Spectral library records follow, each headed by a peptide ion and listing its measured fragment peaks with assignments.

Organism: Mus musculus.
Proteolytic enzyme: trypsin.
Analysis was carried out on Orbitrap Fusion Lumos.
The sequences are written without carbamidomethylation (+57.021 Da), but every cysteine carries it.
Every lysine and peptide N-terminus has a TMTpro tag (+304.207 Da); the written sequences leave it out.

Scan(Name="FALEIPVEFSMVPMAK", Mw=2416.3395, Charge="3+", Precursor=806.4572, mz_values=np.array([101.071, 104.053, 120.081, 143.118, 153.103, 169.134, 171.113, 197.129, 200.103, 201.106, 228.136, 230.171, 259.108, 299.172, 305.216, 313.188, 326.172, 328.130, 366.716, 375.729, 390.306, 418.301, 423.259, 439.769, 451.324, 452.286, 472.793, 505.334, 508.312, 515.354, 522.359, 523.320, 542.259, 558.347, 576.407, 586.395, 604.402, 636.405, 653.401, 657.389, 657.896, 661.387, 678.418, 691.436, 732.424, 734.471, 737.449, 749.449, 750.454, 764.452, 765.450, 788.449, 791.429, 845.509, 850.540, 877.536, 878.535, 944.579, 1015.620, 1016.622, 1074.652, 1114.687, 1115.686, 1203.689]), intensity_values=np.array([6, 6, 18, 5, 7, 19, 5, 21, 6, 9, 10, 18, 5, 8, 17, 5, 35, 5, 24, 6, 19, 49, 41, 5, 17, 5, 48, 19, 27, 6, 22, 10, 6, 5, 5, 6, 10, 15, 14, 5, 17, 14, 15, 11, 61, 7, 5, 5, 61, 8, 84, 11, 5, 58, 9, 5, 100, 20, 20, 21, 9, 5, 6, 5]), label=["", "imm(M)", "imm(F)", "", "", "", "", "", "", "", "", "", "", "", "cleaved tag", "", "internal PVE", "", "", "y4^2", "", "", "", "", "y1", "b1", "", "y2-NH3", "", "", "y2", "b2", "", "", "", "", "", "b3", "y3", "", "", "", "", "", "", "", "a4", "", "y4", "", "b4", "", "", "", "a5", "", "b5", "", "", "", "b7", "", "", "b8"])
ID confidence: firm

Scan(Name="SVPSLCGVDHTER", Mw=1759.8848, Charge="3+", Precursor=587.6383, mz_values=np.array([110.072, 116.017, 120.081, 136.077, 156.078, 157.098, 166.062, 167.082, 175.120, 185.092, 195.091, 201.125, 218.061, 225.099, 230.171, 239.116, 251.153, 253.096, 272.174, 289.137, 305.216, 308.173, 320.147, 323.226, 364.255, 374.238, 388.290, 392.249, 405.210, 437.763, 451.323, 463.323, 473.303, 487.213, 490.312, 491.317, 494.301, 525.251, 542.271, 564.381, 598.391, 640.273, 647.407, 657.291, 657.412, 669.431, 675.403, 678.364, 738.393, 760.491, 770.486, 788.489, 796.360, 813.389, 851.439, 956.398, 973.417, 973.622, 1018.562, 1068.532, 1086.523, 1173.546, 1270.590, 1700.787]), intensity_values=np.array([66, 4, 4, 9, 7, 7, 7, 10, 33, 6, 4, 4, 6, 4, 15, 5, 8, 7, 21, 4, 15, 4, 4, 15, 4, 6, 6, 46, 10, 4, 14, 23, 14, 7, 9, 100, 4, 4, 64, 6, 5, 4, 11, 15, 31, 5, 53, 4, 4, 5, 5, 11, 5, 40, 6, 6, 35, 4, 10, 4, 7, 8, 9, 5]), label=["imm(H)", "", "", "", "", "internal GV", "", "internal PS-H2O", "y1", "internal PS", "", "internal SL", "internal CG", "internal DH-CO", "", "internal HT", "", "internal DH", "", "", "cleaved tag", "", "y5-H2O^2", "", "a1", "", "", "b1", "y3", "", "", "a2", "b2-H2O", "y8^2", "", "b2", "", "", "y4", "", "", "y5-NH3", "a4", "", "", "", "b4", "", "", "a5", "", "b5", "y7-NH3", "y7", "", "y8-NH3", "y8", "", "", "", "", "y10", "y11", ""])
ID confidence: firm